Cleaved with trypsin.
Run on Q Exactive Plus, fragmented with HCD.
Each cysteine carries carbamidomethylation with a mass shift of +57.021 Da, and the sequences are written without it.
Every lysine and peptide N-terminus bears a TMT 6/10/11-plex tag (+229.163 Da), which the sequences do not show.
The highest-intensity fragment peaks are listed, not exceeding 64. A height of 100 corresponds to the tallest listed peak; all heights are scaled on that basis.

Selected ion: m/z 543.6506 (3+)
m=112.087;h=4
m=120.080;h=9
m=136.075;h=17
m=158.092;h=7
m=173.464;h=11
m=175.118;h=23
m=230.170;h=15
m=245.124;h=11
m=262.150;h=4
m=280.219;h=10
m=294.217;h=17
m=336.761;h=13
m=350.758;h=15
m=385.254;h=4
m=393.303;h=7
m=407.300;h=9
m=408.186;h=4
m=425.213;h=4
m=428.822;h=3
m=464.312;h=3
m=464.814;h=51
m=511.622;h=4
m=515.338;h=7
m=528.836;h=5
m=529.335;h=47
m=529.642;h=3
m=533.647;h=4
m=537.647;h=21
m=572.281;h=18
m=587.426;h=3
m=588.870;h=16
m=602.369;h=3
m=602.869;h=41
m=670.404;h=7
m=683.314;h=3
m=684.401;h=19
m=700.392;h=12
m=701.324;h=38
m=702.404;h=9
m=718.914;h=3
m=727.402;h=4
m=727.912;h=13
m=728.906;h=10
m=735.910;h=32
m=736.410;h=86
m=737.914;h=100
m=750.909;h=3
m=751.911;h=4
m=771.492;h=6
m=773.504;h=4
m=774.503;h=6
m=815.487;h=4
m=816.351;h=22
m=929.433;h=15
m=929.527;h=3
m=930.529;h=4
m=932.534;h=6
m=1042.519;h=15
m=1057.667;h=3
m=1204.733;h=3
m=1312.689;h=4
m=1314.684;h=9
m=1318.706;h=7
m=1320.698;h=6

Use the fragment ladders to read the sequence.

The precursor at m/z 543.6506 with charge 3+ has a neutral mass of 1627.930 Da.

Reading the y ions from the C-terminus, with water plus a proton (19.018) as the start:
y1 175.118: +156.100 = R
y2 262.150: +87.032 = S
y3 425.213: +163.063 = Y
y4 572.281: +147.068 = F
y5 701.324: +129.043 = E
y6 816.351: +115.027 = D
y7 929.433: +113.082 = L/I
y8 1042.519: +113.086 = L/I
Step from the last y ion to MH+: 586.42 = K(+229.16) with the terminal +229.16

Starting from a proton (1.007), the b series reads from the N-terminus:
b1 587.426: +586.419 = K(+229.16) with the terminal +229.16
b(n) 1057.667: +470.241 = a gap, left open
b(n) 1204.733: +147.066 = F
Subtract the last b ion from the whole peptide (MH+, less water): 406.19 = a gap, left open

Match: KIIDEFYSR, calculated mass 1627.934 Da. Caveat: nothing in these steps tells L from I.

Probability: 0.99
Matched peaks: 175.118 = y1 | 262.150 = y2 | 425.213 = y3 | 572.281 = y4 | 701.324 = y5 | 816.351 = y6 | 929.433 = y7 | 1042.519 = y8 | 587.426 = b1 | 294.217 = b1 2+ | 350.758 = b2 2+ | 407.300 = b3 2+ | 464.814 = b4 2+ | 1057.667 = b5 | 529.335 = b5 2+ | 1204.733 = b6 | 602.869 = b6 2+ | 684.401 = b7 2+ | 727.912 = b8 2+ | 158.092 = y1-NH3 | 245.124 = y2-NH3 | 408.186 = y3-NH3 | 683.314 = y5-H2O | 718.914 = b8-H2O 2+ | 537.647 = precursor-H2O 3+ | 112.087 = imm R-NH3 | 120.080 = imm F | 136.075 = imm Y | 230.170 = tag ion